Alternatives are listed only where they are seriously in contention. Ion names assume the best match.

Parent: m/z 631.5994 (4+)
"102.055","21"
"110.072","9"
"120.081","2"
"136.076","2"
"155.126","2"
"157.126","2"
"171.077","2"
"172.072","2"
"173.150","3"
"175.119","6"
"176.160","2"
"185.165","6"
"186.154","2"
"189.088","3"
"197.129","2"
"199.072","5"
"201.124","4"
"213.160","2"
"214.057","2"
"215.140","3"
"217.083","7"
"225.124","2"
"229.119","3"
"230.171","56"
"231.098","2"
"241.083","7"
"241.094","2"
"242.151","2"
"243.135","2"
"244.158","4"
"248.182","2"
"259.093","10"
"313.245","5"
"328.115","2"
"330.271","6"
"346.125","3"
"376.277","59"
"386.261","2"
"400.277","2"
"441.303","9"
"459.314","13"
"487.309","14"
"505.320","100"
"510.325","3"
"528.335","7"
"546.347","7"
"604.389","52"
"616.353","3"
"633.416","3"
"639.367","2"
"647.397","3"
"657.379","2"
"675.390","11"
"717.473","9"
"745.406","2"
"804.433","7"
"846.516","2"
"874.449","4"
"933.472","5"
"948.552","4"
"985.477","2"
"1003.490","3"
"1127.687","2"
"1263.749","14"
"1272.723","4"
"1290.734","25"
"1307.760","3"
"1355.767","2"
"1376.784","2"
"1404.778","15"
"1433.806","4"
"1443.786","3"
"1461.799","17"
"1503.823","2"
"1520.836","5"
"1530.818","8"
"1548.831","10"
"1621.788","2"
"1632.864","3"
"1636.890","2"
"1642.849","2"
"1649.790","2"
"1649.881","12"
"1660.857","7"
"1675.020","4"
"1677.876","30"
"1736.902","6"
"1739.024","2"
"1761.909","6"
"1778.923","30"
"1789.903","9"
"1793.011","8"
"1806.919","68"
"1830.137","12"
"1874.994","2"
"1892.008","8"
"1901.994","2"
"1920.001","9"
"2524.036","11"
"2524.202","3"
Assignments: immonium E = 102.055, internal-TS-H2O = 171.077, internal-NG = 172.072, internal-LV-CO = 185.165, internal-TS = 189.088, internal-SE-H2O = 199.072, internal-VE-CO = 201.124, internal-LV = 213.160, internal-EL-CO = 215.140, internal-SE = 217.083, internal-EL-H2O = 225.124, internal-VE = 229.119, cleaved tag = 230.171, internal-EE-CO = 231.098, internal-EE-H2O = 241.083, internal-EL = 243.135, y2-H2O++ = 244.158, internal-EE = 259.093, internal-SEE-H2O = 328.115, a1+ = 330.271, internal-SEE = 346.125, y1+ = 376.277, b2-H2O+ = 441.303, b2+ = 459.314, y2-H2O+ = 487.309, y2+ = 505.320, b3-H2O+ = 528.335, b3+ = 546.347, y3+ = 604.389, internal-EEK[TMT6plex] = 616.353, a4+ = 647.397, b4-H2O+ = 657.379, b4+ = 675.390, y4+ = 717.473, b5+ = 804.433, y5+ = 846.516, b6+ = 933.472, b7-H2O+ = 1272.723, b7+ = 1290.734, a8+ = 1376.784, b8+ = 1404.778, a9+ = 1433.806, b9-H2O+ = 1443.786, b9+ = 1461.799, a10+ = 1520.836, b10-H2O+ = 1530.818, b10+ = 1548.831, a11+ = 1649.881, b11-NH3+ = 1660.857, b11+ = 1677.876, a12+ = 1778.923, b12-NH3+ = 1789.903, b12+ = 1806.919, a13+ = 1892.008, b13-H2O+ = 1901.994, b13+ = 1920.001
Call: K[TMT6plex]TSEEEK[TMT6plex]NGSEELVEK[TMT6plex] [high, 98%]
Elemental formula: C99[13C]12H186N23[15N]3O39
Calculated monoisotopic mass: 2522.3684 Da
Error: +0.0 ppm
Explained intensity: 82%
Backbone bonds with an ion: 14 of 15
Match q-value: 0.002
Source protein: Integrin-linked kinase-associated serine/threonine phosphatase 2C (ILKAP, Q9H0C8)
Residues whose order the peaks leave open: K1-T2

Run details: Organism: Homo sapiens. Conditions of this sample: strain: iPSC line with NKX2-1 GFP and SFTPC tdTomato reporters; material: iPSC-derived alveolar epithelial type 2 cells; genotype: doxycycline-inducible KRAS G12D in AAVS1; extract: whole proteome; tmt mix: doxycycline vs vehicle. The proteins were cleaved with trypsin. Instrument = Q Exactive HF-X. Fragment peaks have been charge-reduced to 1+ wherever their charge could be determined.